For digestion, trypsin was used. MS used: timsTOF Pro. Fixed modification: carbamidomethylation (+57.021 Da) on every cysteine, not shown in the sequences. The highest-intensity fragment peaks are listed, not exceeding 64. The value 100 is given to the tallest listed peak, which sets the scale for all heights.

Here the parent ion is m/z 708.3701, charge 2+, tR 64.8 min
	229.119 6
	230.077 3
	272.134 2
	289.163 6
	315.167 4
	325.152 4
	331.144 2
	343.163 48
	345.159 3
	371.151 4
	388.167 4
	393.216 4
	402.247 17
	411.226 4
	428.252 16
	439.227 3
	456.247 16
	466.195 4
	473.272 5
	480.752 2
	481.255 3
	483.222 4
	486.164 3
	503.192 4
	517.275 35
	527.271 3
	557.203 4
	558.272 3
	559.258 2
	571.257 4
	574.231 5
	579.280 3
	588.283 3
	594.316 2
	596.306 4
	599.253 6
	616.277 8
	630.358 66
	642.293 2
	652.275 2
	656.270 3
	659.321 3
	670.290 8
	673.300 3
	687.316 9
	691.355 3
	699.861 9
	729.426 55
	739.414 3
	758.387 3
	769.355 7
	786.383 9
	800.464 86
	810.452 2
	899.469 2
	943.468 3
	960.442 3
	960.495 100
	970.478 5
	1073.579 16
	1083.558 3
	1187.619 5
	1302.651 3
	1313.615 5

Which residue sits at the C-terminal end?
Arginine, R.

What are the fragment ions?
| m/z | ion |
|---|---|
| 289.16 | y2 +NR |
| 729.43 | y6 |
| 800.46 | y7 +A |
| 960.50 | y8 +C |
| 480.75 | y8^2+ |
| 1073.58 | y9 +L |
| 1187.62 | y10 +N |
| 594.32 | y10^2+ |
| 1302.65 | y11 +D |
| 229.12 | b2 +LD |
| 343.16 | b3 +N |
| 456.25 | b4 +L |
| 616.28 | b5 +C |
| 687.32 | b6 +A |
| 272.13 | y2-NH3 |
| 943.47 | y8-NH3 |
| 325.15 | b3-H2O |
| 599.25 | b5-NH3 |
| 670.29 | b6-NH3 |
| 315.17 | a3 |
| 428.25 | a4 |
| 588.28 | a5 |
| 659.32 | a6 |
| 699.86 | p-NH3^2+ |
| 230.08 | int. DN |
| 345.16 | int. LCA |
| 388.17 | int. NLC |
| 503.19 | int. DNLC |
| 481.26 | y8^2+ iso1 |

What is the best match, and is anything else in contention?
1) LDNLCAIIDVNR, 0.99

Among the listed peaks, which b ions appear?
b2, b3, b4, b5 and b6.

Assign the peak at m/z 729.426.
That's y6 at m/z 729.426, in other words the last 6 residues (IIDVNR), charge 1+.

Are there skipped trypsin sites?
Missed sites: 0.